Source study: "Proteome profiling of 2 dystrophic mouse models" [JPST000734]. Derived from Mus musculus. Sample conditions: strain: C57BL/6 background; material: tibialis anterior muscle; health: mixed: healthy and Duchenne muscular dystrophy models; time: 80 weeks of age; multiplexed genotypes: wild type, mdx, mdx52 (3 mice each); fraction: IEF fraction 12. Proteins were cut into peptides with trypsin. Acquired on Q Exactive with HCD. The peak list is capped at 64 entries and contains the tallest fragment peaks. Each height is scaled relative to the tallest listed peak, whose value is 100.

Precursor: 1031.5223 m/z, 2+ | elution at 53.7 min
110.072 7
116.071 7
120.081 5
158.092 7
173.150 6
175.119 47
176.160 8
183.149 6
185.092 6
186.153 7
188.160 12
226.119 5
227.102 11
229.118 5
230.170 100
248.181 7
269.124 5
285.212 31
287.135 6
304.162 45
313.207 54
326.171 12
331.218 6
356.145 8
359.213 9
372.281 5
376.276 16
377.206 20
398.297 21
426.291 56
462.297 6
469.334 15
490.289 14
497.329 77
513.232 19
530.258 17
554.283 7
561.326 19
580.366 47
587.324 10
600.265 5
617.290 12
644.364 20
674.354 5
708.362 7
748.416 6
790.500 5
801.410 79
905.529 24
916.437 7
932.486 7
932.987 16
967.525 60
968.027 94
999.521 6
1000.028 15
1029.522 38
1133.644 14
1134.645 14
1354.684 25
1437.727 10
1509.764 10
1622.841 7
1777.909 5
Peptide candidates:
1. (+229.16)-M(+15.99)LAM(+15.99)PLDLDALSPEER (confident, 99%)
Formula: C85[13C]4H149N20[15N]O30S2 | Calculated monoisotopic mass: 2061.0325 Da | Precursor error: -1.2 ppm | Intensity explained: 53% | Backbone bonds with an ion: 11 of 15 | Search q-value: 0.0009 | Protein match: Large ribosomal subunit protein mL55 (Mrpl55, Q9CZ83) | Species: Mus musculus | Measured neutral mass: 2061.030 Da | Order not shown by the fragments: P5-D7, A10-L11, P13-E14
Assigned peaks: 158.092 is y1-NH3, 175.119 is y1, 230.170 is whole tag, 287.135 is y2-NH3, 304.162 is y2, 326.171 is internal PLD, 356.145 is internal PEE, 377.206 is b1, 426.291 is b2-CH4SO, 462.297 is a2, 490.289 is b2, 497.329 is b3-CH4SO, 513.232 is y4-NH3, 530.258 is y4, 554.283 is internal PLDLD, 561.326 is b3, 600.265 is y5-NH3, 617.290 is y5, 644.364 is b4-CH4SO, 708.362 is b4, 801.410 is y7, 916.437 is y8, 999.521 is precursor-CH4SO++, 1029.522 is y9, 1354.684 is y12, 1437.727 is y13-CH4SO